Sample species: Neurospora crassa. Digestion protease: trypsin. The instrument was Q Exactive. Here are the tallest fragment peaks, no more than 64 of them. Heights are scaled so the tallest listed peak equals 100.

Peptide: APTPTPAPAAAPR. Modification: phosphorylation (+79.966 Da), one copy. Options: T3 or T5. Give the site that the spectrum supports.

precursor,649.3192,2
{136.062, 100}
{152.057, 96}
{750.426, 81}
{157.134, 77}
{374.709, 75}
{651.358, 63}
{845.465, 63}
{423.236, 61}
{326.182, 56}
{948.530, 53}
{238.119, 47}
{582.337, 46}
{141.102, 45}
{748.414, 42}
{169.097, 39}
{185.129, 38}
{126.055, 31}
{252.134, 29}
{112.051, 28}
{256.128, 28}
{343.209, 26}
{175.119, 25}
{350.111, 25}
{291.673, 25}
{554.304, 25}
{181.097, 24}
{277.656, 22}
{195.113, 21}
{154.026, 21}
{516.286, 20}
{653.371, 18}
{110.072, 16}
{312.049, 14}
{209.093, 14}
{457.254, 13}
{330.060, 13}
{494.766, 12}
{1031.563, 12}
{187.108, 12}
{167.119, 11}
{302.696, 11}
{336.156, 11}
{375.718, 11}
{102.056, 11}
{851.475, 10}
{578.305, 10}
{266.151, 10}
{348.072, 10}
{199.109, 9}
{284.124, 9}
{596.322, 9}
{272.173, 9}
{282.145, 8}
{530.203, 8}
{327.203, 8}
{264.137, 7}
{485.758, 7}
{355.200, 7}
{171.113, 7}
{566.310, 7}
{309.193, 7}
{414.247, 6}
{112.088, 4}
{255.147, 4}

The site is T3, that is, APT(+79.97)PTPAPAAAPR. With the modification on T3 there is a fit to b3 at 350.111, y9 at 851.475 and y10 at 948.530; with it on T5 there is not.

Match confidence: secure
Peaks accounted for:
* 112.088 = Imm-R-NH3
* 141.102 = a2
* 169.097 = b2
* 175.119 = y1
* 252.134 = b3-H3PO4
* 255.147 = y2-NH3
* 266.151 = internal PAP
* 272.173 = y2
* 291.673 = y6 2+
* 326.182 = y3-NH3
* 343.209 = y3
* 350.111 = b3
* 375.718 = y8 2+
* 414.247 = y4
* 516.286 = y11-H3PO4 2+
* 530.203 = b5-H2O
* 582.337 = y6
* 653.371 = y7
* 750.426 = y8
* 851.475 = y9
* 948.530 = y10
* 1031.563 = y11-H3PO4